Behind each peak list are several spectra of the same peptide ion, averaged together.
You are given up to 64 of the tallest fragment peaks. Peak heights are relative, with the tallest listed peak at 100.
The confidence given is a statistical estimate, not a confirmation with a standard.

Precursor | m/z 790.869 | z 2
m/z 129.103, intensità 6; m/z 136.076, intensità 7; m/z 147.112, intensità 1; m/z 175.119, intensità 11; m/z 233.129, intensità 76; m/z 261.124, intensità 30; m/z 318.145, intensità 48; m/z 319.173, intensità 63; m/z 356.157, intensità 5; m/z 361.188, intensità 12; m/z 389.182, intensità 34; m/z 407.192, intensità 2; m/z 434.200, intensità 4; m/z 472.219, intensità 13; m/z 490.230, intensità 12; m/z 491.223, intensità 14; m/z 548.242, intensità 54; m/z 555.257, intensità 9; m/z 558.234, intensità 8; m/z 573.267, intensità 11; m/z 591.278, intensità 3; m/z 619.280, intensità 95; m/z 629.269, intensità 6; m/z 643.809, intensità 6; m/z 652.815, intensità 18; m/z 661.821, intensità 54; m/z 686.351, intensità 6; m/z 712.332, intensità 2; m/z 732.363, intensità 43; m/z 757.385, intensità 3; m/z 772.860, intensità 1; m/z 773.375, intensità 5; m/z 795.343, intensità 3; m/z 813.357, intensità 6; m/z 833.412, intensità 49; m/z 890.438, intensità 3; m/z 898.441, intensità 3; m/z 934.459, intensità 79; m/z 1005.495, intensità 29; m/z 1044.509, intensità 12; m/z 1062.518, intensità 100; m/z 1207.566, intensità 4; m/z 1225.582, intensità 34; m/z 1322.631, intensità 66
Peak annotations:
  175.12 y1
  319.17 y3
  434.20 y4
  491.22 y5
  548.24 y6
  619.28 y7
  732.36 y8
  833.41 y9
  934.46 y10
  1005.50 y11
  1062.52 y12
  1225.58 y13
  1322.63 y14
  661.82 y14^2
  356.16 b4
  1044.51 y12-H2O
  1207.57 y13-H2O
  652.82 y14-H2O^2
  558.23 b6-H2O
  629.27 b7-H2O
  233.13 internal-PY-CO
  261.12 internal-PY
  318.15 internal-PYG
  389.18 internal-PYGA
  490.23 internal-PYGAT
  591.28 internal-PYGATT
  136.08 imm Y
Proposed peptide: [Carbamyl]-GGTPYGATTIAGGDGSR
Confidence in the match: 99%
Modifications: carbamylation on the N-terminus | Chemical formula: C64H101N21O26 | Explained intensity: 91% | Backbone bonds with an ion: 13 of 16

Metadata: Taxonomy: Escherichia coli. Fragment ions were generated by HCD.